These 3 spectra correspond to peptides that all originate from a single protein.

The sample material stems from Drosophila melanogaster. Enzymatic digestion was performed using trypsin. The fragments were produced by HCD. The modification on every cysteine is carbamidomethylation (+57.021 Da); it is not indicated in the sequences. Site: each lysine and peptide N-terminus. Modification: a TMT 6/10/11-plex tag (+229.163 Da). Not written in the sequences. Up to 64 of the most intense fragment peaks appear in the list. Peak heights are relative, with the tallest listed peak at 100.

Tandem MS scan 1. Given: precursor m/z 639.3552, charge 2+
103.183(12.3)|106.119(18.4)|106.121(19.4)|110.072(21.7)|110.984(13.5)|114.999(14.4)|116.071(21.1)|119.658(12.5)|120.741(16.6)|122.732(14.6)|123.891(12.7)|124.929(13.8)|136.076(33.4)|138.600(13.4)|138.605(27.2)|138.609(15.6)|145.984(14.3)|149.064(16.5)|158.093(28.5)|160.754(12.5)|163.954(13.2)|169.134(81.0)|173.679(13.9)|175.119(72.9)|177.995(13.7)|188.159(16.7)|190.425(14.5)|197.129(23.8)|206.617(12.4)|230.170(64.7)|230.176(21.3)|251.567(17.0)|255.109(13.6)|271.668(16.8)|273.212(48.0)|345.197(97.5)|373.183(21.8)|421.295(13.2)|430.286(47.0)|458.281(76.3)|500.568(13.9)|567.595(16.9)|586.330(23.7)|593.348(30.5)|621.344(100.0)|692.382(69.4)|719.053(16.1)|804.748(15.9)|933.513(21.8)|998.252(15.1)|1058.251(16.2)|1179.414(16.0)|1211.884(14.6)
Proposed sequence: DLYAPVTNR 95%
Peaks accounted for: 175.119 y1 +R, 586.330 y5, 933.513 y8 +LYA, 345.197 b1 +D, 458.281 b2 +L, 621.344 b3 +Y, 692.382 b4 +A, 158.093 y1-NH3, 373.183 y3-NH3, 430.286 a2, 593.348 a3, 169.134 PV-CO internal, 197.129 PV internal, 136.076 Y immonium, 230.170 whole tag

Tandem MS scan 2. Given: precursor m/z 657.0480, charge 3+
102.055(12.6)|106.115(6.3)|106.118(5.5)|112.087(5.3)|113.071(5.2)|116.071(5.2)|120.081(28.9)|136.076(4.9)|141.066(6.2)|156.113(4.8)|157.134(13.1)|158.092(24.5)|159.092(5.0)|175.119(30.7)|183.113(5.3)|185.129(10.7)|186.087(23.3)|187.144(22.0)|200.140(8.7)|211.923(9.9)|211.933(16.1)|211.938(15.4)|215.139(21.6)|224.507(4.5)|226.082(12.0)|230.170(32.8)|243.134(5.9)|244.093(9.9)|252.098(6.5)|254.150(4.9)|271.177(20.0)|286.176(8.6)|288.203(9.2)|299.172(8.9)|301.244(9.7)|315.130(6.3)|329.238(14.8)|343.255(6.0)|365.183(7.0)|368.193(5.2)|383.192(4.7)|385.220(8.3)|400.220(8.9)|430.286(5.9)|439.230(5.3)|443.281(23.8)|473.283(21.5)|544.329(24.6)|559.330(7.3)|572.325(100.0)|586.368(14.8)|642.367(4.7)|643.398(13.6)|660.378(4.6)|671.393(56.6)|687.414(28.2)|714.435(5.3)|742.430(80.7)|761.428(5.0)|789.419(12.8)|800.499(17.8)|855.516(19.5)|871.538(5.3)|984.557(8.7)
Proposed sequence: VNEVALENALTIANLR 99%
Peaks accounted for: 175.119 y1 +R, 288.203 y2 +L, 473.283 y4 +AN, 586.368 y5 +I, 687.414 y6 +T, 800.499 y7 +L, 871.538 y8 +A, 329.238 b1 +V, 443.281 b2 +N, 572.325 b3 +E, 671.393 b4 +V, 742.430 b5 +A, 855.516 b6 +L, 984.557 b7 +E, 158.092 y1-NH3, 271.177 y2-NH3, 385.220 y3-NH3, 301.244 a1, 544.329 a3, 643.398 a4, 714.435 a5, 157.134 AL-CO internal, 185.129 AL internal, 186.087 NA internal, 187.144 LT-CO internal, 215.139 LT internal, 226.082 NE-H2O internal, 243.134 LE internal, 244.093 NE internal, 286.176 ALT internal, 299.172 NAL internal, 315.130 ENA internal, 400.220 NALT internal, 102.055 E immonium, 112.087 R-NH3 immonium, 230.170 whole tag

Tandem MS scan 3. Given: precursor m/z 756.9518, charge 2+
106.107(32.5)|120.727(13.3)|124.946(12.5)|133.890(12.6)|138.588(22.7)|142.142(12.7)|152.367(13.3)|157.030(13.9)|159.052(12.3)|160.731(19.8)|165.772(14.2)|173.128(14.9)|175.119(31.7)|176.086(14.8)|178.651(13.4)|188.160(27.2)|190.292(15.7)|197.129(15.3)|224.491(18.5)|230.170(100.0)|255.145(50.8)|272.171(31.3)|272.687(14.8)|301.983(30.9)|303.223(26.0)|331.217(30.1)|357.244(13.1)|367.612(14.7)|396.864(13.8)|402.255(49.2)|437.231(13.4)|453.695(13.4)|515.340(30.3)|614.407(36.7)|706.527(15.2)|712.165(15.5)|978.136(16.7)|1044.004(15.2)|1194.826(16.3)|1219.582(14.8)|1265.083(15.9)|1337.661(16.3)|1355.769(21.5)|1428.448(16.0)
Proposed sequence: TAIVTVGELQPR 99%
Peaks accounted for: 175.119 y1 +R, 272.171 y2 +P, 331.217 b1 +T, 402.255 b2 +A, 515.340 b3 +I, 614.407 b4 +V, 255.145 y2-NH3, 303.223 a1, 230.170 whole tag

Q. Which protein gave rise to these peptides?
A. LD29573p (Rexo5, Q9VRX7).

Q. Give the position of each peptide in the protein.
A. DLYAPVTNR (345-353), TAIVTVGELQPR (554-565), VNEVALENALTIANLR (600-615).

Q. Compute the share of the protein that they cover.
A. Residue count: 37 covered of 681 total (5%).